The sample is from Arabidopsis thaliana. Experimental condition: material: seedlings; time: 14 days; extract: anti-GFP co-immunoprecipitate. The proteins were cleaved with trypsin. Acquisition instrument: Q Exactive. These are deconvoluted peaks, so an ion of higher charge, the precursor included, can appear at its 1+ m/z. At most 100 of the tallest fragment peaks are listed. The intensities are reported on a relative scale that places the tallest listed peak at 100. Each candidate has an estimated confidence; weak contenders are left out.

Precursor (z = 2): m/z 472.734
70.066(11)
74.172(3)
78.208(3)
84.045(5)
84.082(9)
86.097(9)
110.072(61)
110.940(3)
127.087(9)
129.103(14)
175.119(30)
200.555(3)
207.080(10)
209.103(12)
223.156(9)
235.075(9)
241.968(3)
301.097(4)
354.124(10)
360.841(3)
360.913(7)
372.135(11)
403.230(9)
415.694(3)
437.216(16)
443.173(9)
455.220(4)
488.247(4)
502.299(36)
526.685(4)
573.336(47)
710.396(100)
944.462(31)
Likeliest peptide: AM(+31.99)HAVIDR
Match confidence: 0.90
Calculated mass: 943.4545 Da | Bond coverage: 6 of 7 | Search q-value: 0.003 | Protein match: Ribulose bisphosphate carboxylase large chain (rbcL, O03042) | Location: 296-303
Identified fragments:
710.396 → y(6)
110.072 → imm. H
573.336 → y(5)
502.299 → y(4)
944.462 → parent
175.119 → y(1)
437.216 → y(7) 2+
209.103 → int. HA
372.135 → b(3)
354.124 → b(3)-H2O
207.080 → a(2)
443.173 → b(4)
403.230 → y(3)
86.097 → imm. L/I
235.075 → b(2)
301.097 → int. M(+31.99)H